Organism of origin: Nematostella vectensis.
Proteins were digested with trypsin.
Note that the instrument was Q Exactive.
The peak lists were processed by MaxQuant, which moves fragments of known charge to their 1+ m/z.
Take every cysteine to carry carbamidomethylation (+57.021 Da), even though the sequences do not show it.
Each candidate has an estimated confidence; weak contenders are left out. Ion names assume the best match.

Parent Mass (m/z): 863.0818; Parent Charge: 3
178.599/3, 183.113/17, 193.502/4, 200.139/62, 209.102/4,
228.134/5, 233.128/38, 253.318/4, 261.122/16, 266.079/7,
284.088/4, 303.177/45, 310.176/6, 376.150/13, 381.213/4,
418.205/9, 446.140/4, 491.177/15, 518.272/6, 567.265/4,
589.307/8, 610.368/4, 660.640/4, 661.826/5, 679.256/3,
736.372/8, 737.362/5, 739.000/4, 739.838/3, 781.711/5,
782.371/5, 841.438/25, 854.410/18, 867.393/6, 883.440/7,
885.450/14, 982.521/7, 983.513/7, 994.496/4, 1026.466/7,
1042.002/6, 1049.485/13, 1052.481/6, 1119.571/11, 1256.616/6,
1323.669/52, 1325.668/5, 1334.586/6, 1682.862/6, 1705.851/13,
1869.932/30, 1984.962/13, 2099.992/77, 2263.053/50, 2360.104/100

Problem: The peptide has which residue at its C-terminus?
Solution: Lysine (K)

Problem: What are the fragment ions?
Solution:
mz,ion
310.18,y2
381.21,y3
518.27,y4
589.31,y5
736.37,y6
883.44,y7
982.52,y8
1119.57,y9
841.44,y14(2+)
1869.93,y16
1984.96,y17
2099.99,y18
2263.05,y19
2360.10,y20
228.13,b2
200.14,a2
209.10,internal AH
233.13,internal PY-28
261.12,internal PY
376.15,internal PYD
491.18,internal PYDD
679.26,internal PYDDTS

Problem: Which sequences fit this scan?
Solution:
1. NLPYDDTSPISQHHVFFAHAYK, 0.99

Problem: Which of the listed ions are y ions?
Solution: y2, y3, y4, y5, y6, y7, y8, y9, y14, y16, y17, y18, y19 and y20.

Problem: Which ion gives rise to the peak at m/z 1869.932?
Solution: The identity of the m/z 1869.932 peak is y16: the last 16 residues (TSPISQHHVFFAHAYK), charge 1+.